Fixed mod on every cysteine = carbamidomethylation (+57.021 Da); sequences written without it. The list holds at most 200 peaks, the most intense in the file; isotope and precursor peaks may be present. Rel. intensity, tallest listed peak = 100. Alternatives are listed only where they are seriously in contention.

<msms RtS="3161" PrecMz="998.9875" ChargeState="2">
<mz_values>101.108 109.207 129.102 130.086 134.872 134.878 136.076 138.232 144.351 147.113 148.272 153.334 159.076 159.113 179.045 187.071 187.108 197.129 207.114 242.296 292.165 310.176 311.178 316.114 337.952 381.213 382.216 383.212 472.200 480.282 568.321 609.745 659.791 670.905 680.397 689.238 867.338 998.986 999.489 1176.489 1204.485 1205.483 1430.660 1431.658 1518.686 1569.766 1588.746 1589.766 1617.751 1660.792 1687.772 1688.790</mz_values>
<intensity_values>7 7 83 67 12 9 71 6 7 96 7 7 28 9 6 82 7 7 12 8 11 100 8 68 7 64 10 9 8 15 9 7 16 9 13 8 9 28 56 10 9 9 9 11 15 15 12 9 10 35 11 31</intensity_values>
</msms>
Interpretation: GEELSCEERNLLSVAYK
Estimated probability: 99%
Calculated monoisotopic mass: 1995.9572 Da
Precursor mass error: +1.6 ppm
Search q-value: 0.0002
From protein: 14-3-3 protein sigma (Sfn, O70456)
Protein's organism: Mus musculus
Order not fixed by the main ion series: G1-E2, L4-N10
Annotated peaks:
101.108: Imm-K
129.102: y1-18
130.086: y1-17
136.076: Imm-Y
147.113: y1
159.076: a2
159.113: int(SV-28)
187.071: b2
187.108: int(SV)
292.165: y2-18
310.176: y2
311.178: y2+i
316.114: b3
381.213: y3
382.216: y3+i
480.282: y4
680.397: y6
998.986: p^2
999.489: p^2+i
1176.489: a10
1204.485: b10
1205.483: b10+i
1430.660: b12
1431.658: b12+i

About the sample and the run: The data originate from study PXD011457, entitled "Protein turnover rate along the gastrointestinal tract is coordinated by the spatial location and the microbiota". Species sampled: Mus musculus. The sample: treatment: germ-free. Digestion: trypsin. Ion dissociation was performed by HCD.